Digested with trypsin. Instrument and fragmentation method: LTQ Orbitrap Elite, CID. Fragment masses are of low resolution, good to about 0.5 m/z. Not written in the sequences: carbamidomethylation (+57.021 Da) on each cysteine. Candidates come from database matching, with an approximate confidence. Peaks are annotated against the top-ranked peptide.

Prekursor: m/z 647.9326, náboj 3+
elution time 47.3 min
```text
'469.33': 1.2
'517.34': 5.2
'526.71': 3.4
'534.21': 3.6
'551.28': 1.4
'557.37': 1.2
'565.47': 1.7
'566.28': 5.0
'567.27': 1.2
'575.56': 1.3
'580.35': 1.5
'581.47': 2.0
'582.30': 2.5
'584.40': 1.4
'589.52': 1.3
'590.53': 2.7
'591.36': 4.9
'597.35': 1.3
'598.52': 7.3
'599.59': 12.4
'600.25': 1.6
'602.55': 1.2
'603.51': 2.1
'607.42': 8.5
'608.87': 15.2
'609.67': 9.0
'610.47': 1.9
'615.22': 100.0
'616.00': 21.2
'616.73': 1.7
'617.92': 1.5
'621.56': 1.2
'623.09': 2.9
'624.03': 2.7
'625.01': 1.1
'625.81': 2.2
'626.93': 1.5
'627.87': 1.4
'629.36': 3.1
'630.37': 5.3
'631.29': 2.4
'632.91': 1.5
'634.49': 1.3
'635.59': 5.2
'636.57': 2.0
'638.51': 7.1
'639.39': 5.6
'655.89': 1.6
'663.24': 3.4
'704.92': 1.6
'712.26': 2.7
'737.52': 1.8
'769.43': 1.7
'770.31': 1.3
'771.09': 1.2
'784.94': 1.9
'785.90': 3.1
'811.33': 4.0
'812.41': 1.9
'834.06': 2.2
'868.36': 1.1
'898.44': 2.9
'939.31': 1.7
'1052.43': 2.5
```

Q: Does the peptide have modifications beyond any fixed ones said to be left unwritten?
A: Yes. Present: phosphorylation on S9.

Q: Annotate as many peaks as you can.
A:
534.21 y4
663.24 y5 +E
566.28 y9++
712.26 b6
811.33 b7 +V
834.06 b14++
1052.43 b10-H3PO4
526.71 b10-H3PO4++
591.36 b11-H3PO4++
615.22 prec-H3PO4+++
812.41 b7 iso1

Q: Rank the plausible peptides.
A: KPEIEDVGS[Phospho]DEEEEEK
Est. probability: 0.99

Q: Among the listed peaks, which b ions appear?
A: b6, b7 and b14.

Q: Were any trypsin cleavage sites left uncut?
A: No.